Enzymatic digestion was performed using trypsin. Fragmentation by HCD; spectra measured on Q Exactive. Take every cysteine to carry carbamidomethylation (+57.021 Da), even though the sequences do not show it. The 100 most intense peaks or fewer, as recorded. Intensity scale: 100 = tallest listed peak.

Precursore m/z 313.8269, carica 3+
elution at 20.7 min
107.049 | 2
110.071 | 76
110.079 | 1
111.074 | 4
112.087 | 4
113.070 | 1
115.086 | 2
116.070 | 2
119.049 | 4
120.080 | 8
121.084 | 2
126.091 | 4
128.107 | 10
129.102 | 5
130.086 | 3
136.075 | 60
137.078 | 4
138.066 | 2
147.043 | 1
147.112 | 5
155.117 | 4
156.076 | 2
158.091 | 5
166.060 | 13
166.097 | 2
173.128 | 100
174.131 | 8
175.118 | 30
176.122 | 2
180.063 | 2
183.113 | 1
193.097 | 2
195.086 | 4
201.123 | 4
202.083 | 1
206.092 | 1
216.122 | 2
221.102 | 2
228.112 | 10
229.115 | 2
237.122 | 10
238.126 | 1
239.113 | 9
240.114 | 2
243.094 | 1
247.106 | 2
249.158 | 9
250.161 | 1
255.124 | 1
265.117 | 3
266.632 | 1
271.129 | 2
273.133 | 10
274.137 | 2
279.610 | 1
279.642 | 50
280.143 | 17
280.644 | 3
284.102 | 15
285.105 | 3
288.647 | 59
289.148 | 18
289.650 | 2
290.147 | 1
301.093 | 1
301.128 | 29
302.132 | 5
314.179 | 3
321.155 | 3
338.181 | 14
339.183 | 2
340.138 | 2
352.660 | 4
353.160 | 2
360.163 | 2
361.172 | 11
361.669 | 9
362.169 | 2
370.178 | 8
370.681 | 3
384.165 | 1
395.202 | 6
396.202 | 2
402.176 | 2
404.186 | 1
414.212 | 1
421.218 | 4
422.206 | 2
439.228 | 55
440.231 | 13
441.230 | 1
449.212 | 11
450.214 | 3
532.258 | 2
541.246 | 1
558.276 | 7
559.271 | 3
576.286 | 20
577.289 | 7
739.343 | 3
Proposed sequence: SLYHTYR - 99%
Molecular formula: C43H62N12O12
Calculated mass: 938.4610 Da
Intensity explained: 78%
Cleavages seen: 5 of 6
Neutral mass: 938.459 Da
Residues whose order the peaks leave open: S1-L2
Peak annotations: 173.128 -> a2+, 110.071 -> immonium H, 136.075 -> immonium Y, 288.647 -> y4++, 439.228 -> y3+, 279.642 -> y4-H2O++, 175.118 -> y1+, 301.128 -> internal YH, 576.286 -> y4+, 289.148 -> y4++ 13C, 280.143 -> y4-H2O++ 13C, 338.181 -> y2+, 440.231 -> y3+ 13C, 361.172 -> y5-H2O++, 237.122 -> internal TY-CO, 273.133 -> internal YH-CO, 239.113 -> internal HT, 174.131 -> a2+ 13C, 370.178 -> y5++, 577.289 -> y4+ 13C, 558.276 -> y4-H2O+, 302.132 -> internal YH 13C, 158.091 -> y1-NH3+, 137.078 -> immonium Y 13C, 201.123 -> b2+, 111.074 -> immonium H 13C, 421.218 -> y3-H2O+, 112.087 -> immonium R-NH3, 370.681 -> y5++ 13C, 321.155 -> y2-NH3+, 739.343 -> y5+, 280.644 -> y4-H2O++ 13C2, 265.117 -> internal TY, 289.650 -> y4++ 13C2, 176.122 -> y1+ 13C, 422.206 -> y3-NH3+, 339.183 -> y2+ 13C, 402.176 -> internal YHT, 274.137 -> internal YH-CO 13C, 240.114 -> internal HT 13C, 221.102 -> internal HT-H2O, 247.106 -> internal TY-H2O, 384.165 -> internal YHT-H2O, 238.126 -> internal TY-CO 13C, 183.113 -> b2-H2O+, 414.212 -> internal LYH